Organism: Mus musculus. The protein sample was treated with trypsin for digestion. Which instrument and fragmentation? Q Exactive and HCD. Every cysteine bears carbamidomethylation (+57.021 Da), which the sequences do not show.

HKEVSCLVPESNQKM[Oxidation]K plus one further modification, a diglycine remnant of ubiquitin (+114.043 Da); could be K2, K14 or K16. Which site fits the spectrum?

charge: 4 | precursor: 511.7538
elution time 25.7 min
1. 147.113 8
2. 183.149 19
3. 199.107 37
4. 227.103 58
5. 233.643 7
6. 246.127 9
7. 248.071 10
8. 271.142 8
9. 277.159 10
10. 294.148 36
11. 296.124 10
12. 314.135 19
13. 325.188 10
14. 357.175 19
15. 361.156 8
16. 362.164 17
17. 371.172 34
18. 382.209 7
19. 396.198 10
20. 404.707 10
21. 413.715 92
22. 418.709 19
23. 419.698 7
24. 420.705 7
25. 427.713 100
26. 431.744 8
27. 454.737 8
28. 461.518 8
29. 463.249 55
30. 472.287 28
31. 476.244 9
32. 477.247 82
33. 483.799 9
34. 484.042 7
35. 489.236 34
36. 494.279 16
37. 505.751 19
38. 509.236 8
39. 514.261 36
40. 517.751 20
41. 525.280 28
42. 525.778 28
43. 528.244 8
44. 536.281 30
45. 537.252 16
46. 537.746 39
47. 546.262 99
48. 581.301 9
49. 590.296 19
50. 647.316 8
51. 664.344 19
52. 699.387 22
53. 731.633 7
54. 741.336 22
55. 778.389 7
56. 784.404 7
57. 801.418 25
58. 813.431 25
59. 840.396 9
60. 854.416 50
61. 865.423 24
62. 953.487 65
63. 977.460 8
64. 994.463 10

The peptide is HKEVSCLVPESNQK[GG]M[Oxidation]K, with the modification on K14. Take y1 at 147.113 and y2 at 294.148: this evidence fits K14 and not K16. For b7 2+ at 427.713, b8 2+ at 477.247 and y8 2+ at 546.262, K14 gives a match and placement on K2 gives none.

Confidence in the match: 0.99
What each peak is:
427.713: b7 2+
546.262: y8 2+
477.247: b8 2+
953.487: b8
227.103: int. PE
854.416: b7
537.746: y8-NH3 2+
199.107: int. PE-CO
514.261: y8-CH4SO 2+
294.148: y2
371.172: b6 2+
536.281: y3
525.778: b9 2+
472.287: y3-CH4SO
801.418: y6-CH4SO
865.423: y6
741.336: b6
418.709: b7-H2O 2+
590.296: b10 2+
314.135: int. PES
664.344: y4
362.164: b6-H2O 2+
537.252: y8-H2O 2+
248.071: int. SC
296.124: int. PES-H2O
994.463: y7
581.301: b5
647.316: y4-NH3
147.113: y1
361.156: int. SCL
778.389: y5